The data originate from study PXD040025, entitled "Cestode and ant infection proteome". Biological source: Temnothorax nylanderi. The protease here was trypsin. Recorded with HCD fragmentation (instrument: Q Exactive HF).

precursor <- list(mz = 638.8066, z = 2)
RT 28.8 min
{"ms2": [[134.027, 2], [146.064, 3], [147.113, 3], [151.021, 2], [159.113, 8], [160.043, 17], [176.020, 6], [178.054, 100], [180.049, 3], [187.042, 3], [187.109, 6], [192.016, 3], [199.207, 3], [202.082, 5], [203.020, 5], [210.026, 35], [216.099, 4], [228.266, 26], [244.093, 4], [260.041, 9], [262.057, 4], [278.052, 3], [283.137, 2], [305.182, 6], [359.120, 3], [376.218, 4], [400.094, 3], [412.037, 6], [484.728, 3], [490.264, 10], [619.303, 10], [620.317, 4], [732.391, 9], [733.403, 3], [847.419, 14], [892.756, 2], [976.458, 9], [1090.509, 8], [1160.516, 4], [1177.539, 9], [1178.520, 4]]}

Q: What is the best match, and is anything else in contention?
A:
1. VSNEDLENAGTK - near certain, 99%

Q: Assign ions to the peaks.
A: 147.113: y1; 159.113: a2; 187.109: b2; 283.137: b3-H2O; 305.182: y3; 359.120: NED internal; 376.218: y4; 490.264: y5; 619.303: y6; 732.391: y7; 847.419: y8; 976.458: y9; 1090.509: y10; 1160.516: y11-NH3; 1177.539: y11

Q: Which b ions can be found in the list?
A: b2.

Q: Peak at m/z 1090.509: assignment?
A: The ion y10 accounts for m/z 1090.509: the last 10 residues (NEDLENAGTK), charge 1+.

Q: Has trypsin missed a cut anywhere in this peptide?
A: None were missed.

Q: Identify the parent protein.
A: Asparagine synthetase [glutamine-hydrolyzing] (LOC112452311, A0A6J1PF92, Temnothorax curvispinosus), residues 490 to 501 (other genes whose proteins hold it: 1).